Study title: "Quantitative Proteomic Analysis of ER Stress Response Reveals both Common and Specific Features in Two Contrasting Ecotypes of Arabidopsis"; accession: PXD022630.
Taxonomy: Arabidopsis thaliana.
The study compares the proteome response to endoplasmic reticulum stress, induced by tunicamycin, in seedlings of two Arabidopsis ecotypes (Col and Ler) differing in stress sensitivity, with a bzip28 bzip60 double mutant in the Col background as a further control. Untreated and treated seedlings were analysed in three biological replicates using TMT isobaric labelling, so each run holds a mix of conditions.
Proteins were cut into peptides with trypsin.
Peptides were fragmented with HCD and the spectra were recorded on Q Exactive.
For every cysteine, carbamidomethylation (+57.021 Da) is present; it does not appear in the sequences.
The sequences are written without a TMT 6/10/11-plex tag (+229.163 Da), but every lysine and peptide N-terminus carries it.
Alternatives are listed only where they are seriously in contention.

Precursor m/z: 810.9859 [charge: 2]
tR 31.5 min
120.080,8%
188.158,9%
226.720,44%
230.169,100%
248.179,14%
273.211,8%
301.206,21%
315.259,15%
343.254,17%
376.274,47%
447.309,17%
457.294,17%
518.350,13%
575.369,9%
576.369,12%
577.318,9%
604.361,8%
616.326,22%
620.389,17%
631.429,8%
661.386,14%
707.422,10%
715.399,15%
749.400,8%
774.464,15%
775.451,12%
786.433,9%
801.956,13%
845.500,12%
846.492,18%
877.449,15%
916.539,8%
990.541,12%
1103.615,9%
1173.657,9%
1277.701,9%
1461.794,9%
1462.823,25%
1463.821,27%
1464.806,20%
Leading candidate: AFETAQIIAAK
Match confidence: firm
Could also be: none found
Mods: only the fixed ones
Molecular formula: C69[13C]8H127N15[15N]2O20
Theoretical neutral mass: 1619.9652 Da
Precursor error: -4.9 ppm
Share of listed intensity explained: 40%
Cleavages seen: 8 of 10
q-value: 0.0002
Species: Arabidopsis thaliana
Residues whose order the peaks leave open: F2-E3, T4-A5
Ion assignments: y1 (376.274), y2 (447.309), y3 (518.350), y4 (631.429), b1 (301.206), b3 (577.318), b5 (749.400), b6 (877.449), b7 (990.541), b8 (1103.615), a1 (273.211), F immonium (120.080), cleaved tag (230.169)
Likely interfering peptide: LNFGLAAEQAK (2+), giving b2 (457.294), y3 (575.369), b3 (604.361), b4 (661.386), b5 (774.464), y5 (775.451), b6 (845.500), y6 (846.492), b7 (916.539), y10 (1277.701)